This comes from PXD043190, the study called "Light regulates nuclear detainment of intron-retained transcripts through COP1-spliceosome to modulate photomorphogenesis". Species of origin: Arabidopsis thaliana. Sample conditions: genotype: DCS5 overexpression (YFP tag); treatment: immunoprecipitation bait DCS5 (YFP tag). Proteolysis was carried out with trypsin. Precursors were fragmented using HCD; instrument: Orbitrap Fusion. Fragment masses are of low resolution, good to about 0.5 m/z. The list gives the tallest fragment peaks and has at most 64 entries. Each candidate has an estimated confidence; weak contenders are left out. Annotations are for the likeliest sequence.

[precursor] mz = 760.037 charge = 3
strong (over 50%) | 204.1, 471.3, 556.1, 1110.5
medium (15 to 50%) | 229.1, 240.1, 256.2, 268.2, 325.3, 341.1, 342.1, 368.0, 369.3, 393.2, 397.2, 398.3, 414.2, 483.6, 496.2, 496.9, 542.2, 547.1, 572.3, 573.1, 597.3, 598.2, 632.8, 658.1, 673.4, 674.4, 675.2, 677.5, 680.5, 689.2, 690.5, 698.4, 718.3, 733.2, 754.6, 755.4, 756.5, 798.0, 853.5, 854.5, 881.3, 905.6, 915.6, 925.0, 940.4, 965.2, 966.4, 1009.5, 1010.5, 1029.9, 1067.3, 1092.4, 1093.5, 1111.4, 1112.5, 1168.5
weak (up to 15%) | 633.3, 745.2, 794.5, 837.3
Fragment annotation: y(2) 204.1; y(4) 414.2; y(5) 471.3; y(6) 572.3; y(7) 673.4; y(12) 1168.5; b(3) 256.2; b(4) 393.2; b(9) 1009.5; b(10) 1110.5; b(10)++ 556.1; b(12)++ 632.8; y(4)-NH3 397.2; b(10)-NH3 1093.5; b(13)-H2O++ 680.5; b(15)-H2O++ 794.5; y(4)-NH3 isotope 398.3; b(10) isotope 1111.4
Proposed sequence: TPGHPENFETPGIEVTTGPLGQ - 99%
Explained intensity: 39%
Bonds covered: 10 of 21
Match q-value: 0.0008
Observed mass: 2277.089 Da
Specificity: one end was not made by the enzyme